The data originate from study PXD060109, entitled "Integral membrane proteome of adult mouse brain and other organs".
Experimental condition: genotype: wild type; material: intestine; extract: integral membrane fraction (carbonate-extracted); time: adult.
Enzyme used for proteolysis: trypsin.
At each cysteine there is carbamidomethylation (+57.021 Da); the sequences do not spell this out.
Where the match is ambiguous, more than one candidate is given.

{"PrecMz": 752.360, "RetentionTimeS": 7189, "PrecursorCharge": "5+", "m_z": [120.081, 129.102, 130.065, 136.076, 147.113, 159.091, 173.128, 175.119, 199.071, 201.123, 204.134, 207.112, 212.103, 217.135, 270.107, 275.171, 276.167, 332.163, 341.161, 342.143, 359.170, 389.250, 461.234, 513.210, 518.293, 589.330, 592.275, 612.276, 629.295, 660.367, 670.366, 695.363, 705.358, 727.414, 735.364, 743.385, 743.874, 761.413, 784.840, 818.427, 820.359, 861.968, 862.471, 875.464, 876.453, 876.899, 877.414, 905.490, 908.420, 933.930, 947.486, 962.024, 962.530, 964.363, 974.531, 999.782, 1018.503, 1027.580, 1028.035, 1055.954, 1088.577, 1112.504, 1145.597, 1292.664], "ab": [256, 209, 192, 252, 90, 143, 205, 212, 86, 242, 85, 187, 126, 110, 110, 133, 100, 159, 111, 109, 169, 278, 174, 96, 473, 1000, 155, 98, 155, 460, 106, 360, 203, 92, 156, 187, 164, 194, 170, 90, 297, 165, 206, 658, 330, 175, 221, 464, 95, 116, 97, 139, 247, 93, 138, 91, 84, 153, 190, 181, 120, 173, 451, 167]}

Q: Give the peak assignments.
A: y(5) (589.330), y(4) (518.293), y(6) (660.367), y(8) (876.453), b(14)^2 (820.359), y(3) (389.250), Y immonium (136.076), y(1) (175.119), y(7) (761.413), a(2) (207.112), b(18)^2 (1055.954), b(15)^2 (876.899), b(19)^2 (1112.504), b(13)^2 (784.840), internal-WTA (359.170), W immonium (159.091), b(16)^2 (933.930), internal-WTA-H2O (341.161), y(2) (276.167), y(9) (947.486), b(8) (964.363), b(26)^3 (999.782), y(10) (1018.503)

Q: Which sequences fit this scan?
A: AYEQHGYDGRDYIALNEDLKTWTAADTAAEITR (secure, 99%)

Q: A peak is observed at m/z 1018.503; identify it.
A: That's y(10) at m/z 1018.503, in other words the last 10 residues (AADTAAEITR), charge 1+.

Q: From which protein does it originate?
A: H-2 class I histocompatibility antigen, TLA(B) alpha chain (H2-T3, Q05A75), residues 138 to 170.

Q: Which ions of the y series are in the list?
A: y1, y2, y3, y4, y5, y6, y7, y8, y9 and y10.

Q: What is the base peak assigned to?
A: The ion at m/z 589.330 is y(5), corresponding to the last 5 residues (AEITR), charge 1+.